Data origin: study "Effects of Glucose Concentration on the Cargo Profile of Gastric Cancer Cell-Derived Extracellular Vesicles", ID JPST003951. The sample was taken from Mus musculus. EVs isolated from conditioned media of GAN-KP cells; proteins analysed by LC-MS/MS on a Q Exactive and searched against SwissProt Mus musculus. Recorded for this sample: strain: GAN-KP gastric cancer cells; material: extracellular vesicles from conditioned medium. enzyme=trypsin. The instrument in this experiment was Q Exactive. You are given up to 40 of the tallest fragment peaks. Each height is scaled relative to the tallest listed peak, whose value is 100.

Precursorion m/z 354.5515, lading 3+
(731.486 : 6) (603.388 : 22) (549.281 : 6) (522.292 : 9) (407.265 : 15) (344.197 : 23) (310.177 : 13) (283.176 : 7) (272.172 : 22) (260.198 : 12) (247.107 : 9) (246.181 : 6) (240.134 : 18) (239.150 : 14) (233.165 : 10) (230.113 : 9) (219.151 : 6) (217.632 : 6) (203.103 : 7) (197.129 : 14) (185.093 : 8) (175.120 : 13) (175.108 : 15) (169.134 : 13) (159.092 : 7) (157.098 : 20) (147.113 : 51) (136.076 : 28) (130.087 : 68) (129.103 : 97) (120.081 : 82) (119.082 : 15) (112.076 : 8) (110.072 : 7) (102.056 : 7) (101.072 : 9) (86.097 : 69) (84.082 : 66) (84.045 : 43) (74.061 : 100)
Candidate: TTQKPVFLK
Confidence: 99%
PTMs: none; Calculated monoisotopic mass: 1060.6281 Da; Error: +4.3 ppm; Share of listed intensity explained: 76%; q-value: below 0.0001; Protein match: Cation-independent mannose-6-phosphate receptor (Igf2r, Q07113); Species: Mus musculus
Fragment assignments:
(731.486 : 6)[y6] (603.388 : 22)[y5] (549.281 : 6)[n/a] (522.292 : 9)[n/a] (407.265 : 15)[y3] (344.197 : 23)[int PVF] (310.177 : 13)[n/a] (283.176 : 7)[n/a] (272.172 : 22)[n/a] (260.198 : 12)[y2] (247.107 : 9)[n/a] (246.181 : 6)[n/a] (240.134 : 18)[n/a] (239.150 : 14)[n/a] (233.165 : 10)[n/a] (230.113 : 9)[int TQ] (219.151 : 6)[n/a] (217.632 : 6)[n/a] (203.103 : 7)[b2] (197.129 : 14)[int PV] (185.093 : 8)[b2-H2O] (175.120 : 13)[n/a] (175.108 : 15)[a2] (169.134 : 13)[int PV-CO] (159.092 : 7)[n/a] (157.098 : 20)[n/a] (147.113 : 51)[y1] (136.076 : 28)[n/a] (130.087 : 68)[y1-NH3] (129.103 : 97)[y1-H2O] (120.081 : 82)[Imm-F] (119.082 : 15)[n/a] (112.076 : 8)[n/a] (110.072 : 7)[n/a] (102.056 : 7)[n/a] (101.072 : 9)[Imm-Q] (86.097 : 69)[Imm-L/I] (84.082 : 66)[Imm-K-NH3] (84.045 : 43)[Imm-Q-NH3] (74.061 : 100)[y1(2+)]